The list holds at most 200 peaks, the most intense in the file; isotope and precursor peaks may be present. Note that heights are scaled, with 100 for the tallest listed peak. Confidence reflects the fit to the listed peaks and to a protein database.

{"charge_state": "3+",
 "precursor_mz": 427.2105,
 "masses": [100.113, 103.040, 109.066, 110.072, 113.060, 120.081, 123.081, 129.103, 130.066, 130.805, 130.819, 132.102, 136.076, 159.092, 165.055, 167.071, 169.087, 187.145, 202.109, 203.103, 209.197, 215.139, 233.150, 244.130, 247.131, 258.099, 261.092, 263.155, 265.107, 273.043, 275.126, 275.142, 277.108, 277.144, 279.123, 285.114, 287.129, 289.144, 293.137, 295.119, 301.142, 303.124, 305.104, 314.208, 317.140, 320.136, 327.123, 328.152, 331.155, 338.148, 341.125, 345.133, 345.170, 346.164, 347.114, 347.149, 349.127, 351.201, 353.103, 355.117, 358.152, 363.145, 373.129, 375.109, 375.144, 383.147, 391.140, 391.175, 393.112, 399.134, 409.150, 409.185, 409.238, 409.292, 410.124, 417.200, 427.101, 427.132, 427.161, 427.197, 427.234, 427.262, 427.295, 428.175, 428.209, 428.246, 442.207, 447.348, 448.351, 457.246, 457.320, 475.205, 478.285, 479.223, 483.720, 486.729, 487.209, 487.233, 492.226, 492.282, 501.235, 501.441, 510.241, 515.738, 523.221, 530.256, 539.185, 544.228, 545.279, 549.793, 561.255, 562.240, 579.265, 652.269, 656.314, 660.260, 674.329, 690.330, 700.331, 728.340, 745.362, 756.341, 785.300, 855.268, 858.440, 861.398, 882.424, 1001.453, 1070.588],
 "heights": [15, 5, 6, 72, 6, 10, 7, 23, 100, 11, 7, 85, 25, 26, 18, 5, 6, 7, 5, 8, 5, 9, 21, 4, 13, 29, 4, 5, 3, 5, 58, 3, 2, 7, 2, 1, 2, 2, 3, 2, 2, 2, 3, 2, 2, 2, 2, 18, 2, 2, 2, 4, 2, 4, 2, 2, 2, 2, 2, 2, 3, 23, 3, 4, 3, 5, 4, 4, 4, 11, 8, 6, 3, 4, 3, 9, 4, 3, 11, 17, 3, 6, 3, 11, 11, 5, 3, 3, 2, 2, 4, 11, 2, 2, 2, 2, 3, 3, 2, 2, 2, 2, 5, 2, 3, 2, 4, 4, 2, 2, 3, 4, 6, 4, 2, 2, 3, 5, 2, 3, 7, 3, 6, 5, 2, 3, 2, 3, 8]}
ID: HHAESKNGWTL - secure
Modifications: none | Formula: C56H82N18O17 | Matched intensity: 34% | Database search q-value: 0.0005 | Order not fixed by the main ion series: N7-G8
Assigned peaks: [(110.072, "imm H"), (132.102, "y(1)"), (159.092, "imm W"), (215.139, "y(2)-H2O"), (233.150, "y(2)"), (247.131, "a(2)"), (275.126, "b(2)"), (320.136, "internal-HAE-H2O"), (328.152, "b(3)-H2O"), (338.148, "internal-HAE"), (346.164, "b(3)"), (358.152, "internal-NGW"), (475.205, "b(4)"), (544.228, "b(5)-H2O"), (562.240, "b(5)"), (690.330, "b(6)"), (861.398, "b(8)")]

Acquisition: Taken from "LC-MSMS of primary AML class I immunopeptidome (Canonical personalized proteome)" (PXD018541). The sample was taken from Homo sapiens. Experimental condition: material: leukemic blasts; clinical group: acute myeloid leukemia; extract: MHC class I peptides. Digestion protocol: none (no protease). The instrument used was Q Exactive HF.